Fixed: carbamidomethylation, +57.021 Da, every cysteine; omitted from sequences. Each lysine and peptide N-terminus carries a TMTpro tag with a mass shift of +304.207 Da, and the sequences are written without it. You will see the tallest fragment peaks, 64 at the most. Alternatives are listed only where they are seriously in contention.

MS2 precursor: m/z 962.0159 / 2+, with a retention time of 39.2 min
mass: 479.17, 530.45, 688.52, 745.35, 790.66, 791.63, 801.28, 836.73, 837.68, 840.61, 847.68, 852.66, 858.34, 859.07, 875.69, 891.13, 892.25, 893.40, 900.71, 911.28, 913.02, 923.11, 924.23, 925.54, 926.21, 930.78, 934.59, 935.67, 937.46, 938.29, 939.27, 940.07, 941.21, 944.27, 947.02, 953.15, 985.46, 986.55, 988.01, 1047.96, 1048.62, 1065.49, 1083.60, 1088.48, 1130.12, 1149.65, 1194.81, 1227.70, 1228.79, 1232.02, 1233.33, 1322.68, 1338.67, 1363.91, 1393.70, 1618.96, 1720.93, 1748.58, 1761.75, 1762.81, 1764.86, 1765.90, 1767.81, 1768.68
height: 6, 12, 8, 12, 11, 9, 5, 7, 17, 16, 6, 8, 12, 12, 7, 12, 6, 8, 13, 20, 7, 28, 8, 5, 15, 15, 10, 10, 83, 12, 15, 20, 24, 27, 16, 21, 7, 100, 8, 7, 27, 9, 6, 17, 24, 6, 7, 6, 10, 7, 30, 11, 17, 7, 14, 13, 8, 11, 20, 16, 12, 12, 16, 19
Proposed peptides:
- PQAQEQPPASPEALR | 99%
Mods: only the fixed ones; Formula: C77[13C]7H136N22[15N]2O27; Calculated mass: 1922.0182 Da; Precursor mass error: -0.5 ppm; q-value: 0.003; Species: Mus musculus; Measured neutral mass: 1922.017 Da; Residues whose order the peaks leave open: P1-Q2, Q4-E5, P8-S10, P11-R15
Fragment assignments: [(937.46, "y9"), (1065.49, "y10 +Q"), (1322.68, "y12 +QE"), (1393.70, "y13 +A"), (530.45, "b2 +PQ"), (858.34, "b5 +AQE"), (986.55, "b6 +Q"), (1083.60, "b7 +P"), (1338.67, "b10 +PAS"), (1048.62, "y10-NH3"), (688.52, "y13-H2O++"), (1720.93, "a14"), (953.15, "parent-H2O++"), (938.29, "y9 isotope")]

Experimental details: The analysed material came from Mus musculus. Mouse liver proteins digested with trypsin, peptides labelled with TMTpro 16-plex, pooled 1:1 across channels, C18 SPE; Orbitrap Eclipse LC-MS with hrMS2, SPS-MS3 or RTS-MS3 acquisition, with or without FAIMS. Conditions of this sample: material: liver; mixed channels: liver from 8 mouse strains (129S1/SvImJ, A/J, C57BL/6J, CAST/EiJ, NOD/ShiLtJ, NZO/HlLtJ, PWK/PhJ, WSB/EiJ). The digestion used trypsin. Fragment spectra were generated by CID and measured on Orbitrap Eclipse. Fragment m/z values are accurate only to about 0.5.